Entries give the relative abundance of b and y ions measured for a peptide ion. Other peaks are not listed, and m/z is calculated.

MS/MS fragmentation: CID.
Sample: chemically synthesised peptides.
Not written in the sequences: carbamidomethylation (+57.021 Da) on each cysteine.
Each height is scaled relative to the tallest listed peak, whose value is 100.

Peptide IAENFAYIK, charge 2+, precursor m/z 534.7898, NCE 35
185.1284 19 b2
260.1969 7 y2
314.1711 5 b3
423.2602 15 y3
428.2140 4 b4
442.7292 4 y7++
478.2478 5 y8++
494.2973 15 y4
575.2824 4 b5
641.3657 12 y5
646.3195 5 b6
755.4086 29 y6
809.3828 4 b7
884.4512 100 y7
922.4669 8 b8
955.4883 32 y8

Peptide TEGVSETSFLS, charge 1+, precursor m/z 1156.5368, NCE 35
474.2195 3 b5
554.2820 2 y5
603.2620 12 b6
683.3246 2 y6
704.3098 11 b7
770.3567 6 y7
791.3417 8 b8
869.4251 2 y8
926.4465 8 y9
938.4102 37 b9
1051.4943 100 b10

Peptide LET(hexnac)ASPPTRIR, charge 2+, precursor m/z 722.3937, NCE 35
243.1339 2 b2
288.2030 3 y2
370.2323 12 y6++
413.7483 6 y7++
449.2669 3 y8++
545.3518 1 y4
547.2610 1 b3
601.3304 100 y9++
642.4045 3 y5
665.8517 4 y10++
705.3301 7 b5
739.4573 34 y6
826.4894 3 y7
897.5265 1 y8
1156.5845 2 b9
1201.6536 15 y9
1269.6685 14 b10

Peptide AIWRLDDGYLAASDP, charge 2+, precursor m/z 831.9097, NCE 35
318.1296 3 y3
371.2078 2 b3
389.1667 5 y4
460.2038 6 y5
527.3089 1 b4
545.7695 1 b9++
573.2878 7 y6
602.3115 4 b10++
637.8300 26 b11++
640.3929 3 b5
673.3486 28 b12++
716.8646 9 b13++
736.3512 3 y7
739.8492 4 y13++
755.4199 6 b6
774.3781 100 b14++
793.3727 2 y8
796.3912 4 y14++
870.4468 5 b7
908.3996 3 y9
1090.5316 22 b9
1136.5106 1 y11
1203.6157 26 b10
1274.6528 27 b11
1345.6899 11 b12
1432.7219 10 b13
1547.7489 11 b14

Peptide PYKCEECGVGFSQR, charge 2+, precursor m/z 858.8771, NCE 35
261.1234 3 b2
303.1775 2 y2
389.2183 8 b3
390.2096 13 y3
537.2780 9 y4
549.2490 7 b4
594.2994 69 y5
664.7715 4 y11++
678.2916 9 b5
693.3679 10 y6
707.7919 2 b12++
728.8190 100 y12++
750.3893 32 y7
807.3342 21 b6
810.3507 32 y13++
910.4200 50 y8
967.3648 12 b7
1024.3862 5 b8
1039.4625 40 y9
1123.4547 38 b9
1168.5051 39 y10
1180.4762 6 b10
1327.5446 13 b11
1328.5358 81 y11
1414.5767 3 b12
1456.6307 9 y12
1542.6351 5 b13

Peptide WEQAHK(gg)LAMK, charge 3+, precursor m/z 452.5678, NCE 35
147.1128 7 y1
175.0988 2 y3++
278.1533 6 y2
316.1292 18 b2
326.6455 4 b5++
349.1904 14 y3
352.7098 4 y5++
421.2393 14 y6++
444.1878 12 b3
456.7578 4 y7++
462.2745 21 y4
504.2565 4 b7++
515.2249 2 b4
520.7871 60 y8++
539.7751 8 b8++
585.3084 100 y9++
652.2838 2 b5
704.4124 8 y5
841.4713 1 y6
894.4217 1 b6

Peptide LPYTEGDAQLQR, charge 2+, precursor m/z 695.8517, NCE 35
211.1441 2 b2
303.1775 5 y2
374.2074 6 b3
416.2616 9 y3
458.7278 1 y8++
475.2551 4 b4
509.2516 2 y9++
544.3202 9 y4
590.7833 12 y10++
604.2977 12 b5
615.3573 30 y5
639.3097 100 y11++
661.3192 2 b6
730.3842 10 y6
776.3461 15 b7
787.4057 53 y7
847.3832 2 b8
916.4483 37 y8
975.4418 5 b9
1017.4960 49 y9
1088.5259 2 b10
1180.5593 27 y10
1216.5845 3 b11
1277.6121 2 y11